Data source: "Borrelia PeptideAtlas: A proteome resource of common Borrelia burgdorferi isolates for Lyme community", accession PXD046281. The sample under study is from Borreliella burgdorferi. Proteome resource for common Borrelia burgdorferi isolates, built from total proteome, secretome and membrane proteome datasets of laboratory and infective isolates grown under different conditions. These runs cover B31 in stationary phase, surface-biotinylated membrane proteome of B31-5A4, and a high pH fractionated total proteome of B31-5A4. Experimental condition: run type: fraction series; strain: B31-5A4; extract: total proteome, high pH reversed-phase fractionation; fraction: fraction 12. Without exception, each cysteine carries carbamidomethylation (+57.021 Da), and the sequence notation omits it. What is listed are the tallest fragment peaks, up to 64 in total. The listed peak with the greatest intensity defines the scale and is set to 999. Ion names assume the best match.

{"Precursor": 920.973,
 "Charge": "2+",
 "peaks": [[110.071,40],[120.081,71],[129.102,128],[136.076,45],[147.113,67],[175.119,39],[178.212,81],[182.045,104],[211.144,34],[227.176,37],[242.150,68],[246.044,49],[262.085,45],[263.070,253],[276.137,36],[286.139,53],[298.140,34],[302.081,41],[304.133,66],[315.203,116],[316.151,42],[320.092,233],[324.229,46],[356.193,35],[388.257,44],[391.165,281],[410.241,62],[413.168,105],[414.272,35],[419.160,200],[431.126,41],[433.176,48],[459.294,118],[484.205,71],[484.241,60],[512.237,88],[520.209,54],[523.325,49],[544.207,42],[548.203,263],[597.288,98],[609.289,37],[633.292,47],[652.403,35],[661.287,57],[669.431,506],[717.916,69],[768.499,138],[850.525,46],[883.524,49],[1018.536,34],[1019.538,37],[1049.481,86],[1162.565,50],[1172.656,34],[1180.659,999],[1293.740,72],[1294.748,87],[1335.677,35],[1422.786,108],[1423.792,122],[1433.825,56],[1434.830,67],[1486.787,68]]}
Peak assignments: 129.102 y1-H2O | 147.113 y1 | 211.144 internal IP | 242.150 internal QL | 263.070 b2 | 286.139 internal GVE | 298.140 internal PAE | 302.081 b3-H2O | 304.133 internal M(ox)GV | 320.092 b3 | 388.257 y3 | 391.165 a4 | 410.241 internal PIAQ | 413.168 internal PAED | 419.160 b4 | 433.176 internal M(ox)GVE | 459.294 y4 | 484.205 b5-CH4SO | 512.237 internal PAEDV | 520.209 a5 | 523.325 internal PIAQL | 548.203 b5 | 597.288 b6-CH4SO | 609.289 internal PAEDVP | 633.292 a6 | 652.403 y6-NH3 | 661.287 b6 | 669.431 y6 | 768.499 y7 | 883.524 y8 | 1180.659 y11 | 1293.740 y12 | 1294.748 y12+i | 1422.786 y13 | 1423.792 y13+i
Potential peptides:
1. DM(ox)GVEIPAEDVPIAQLK - 99%
Calculated mass: 1839.9288 Da
Bonds covered: 11 of 16
Order taken from the database: D1-M2, P7-E9, P12-I13, Q15-L16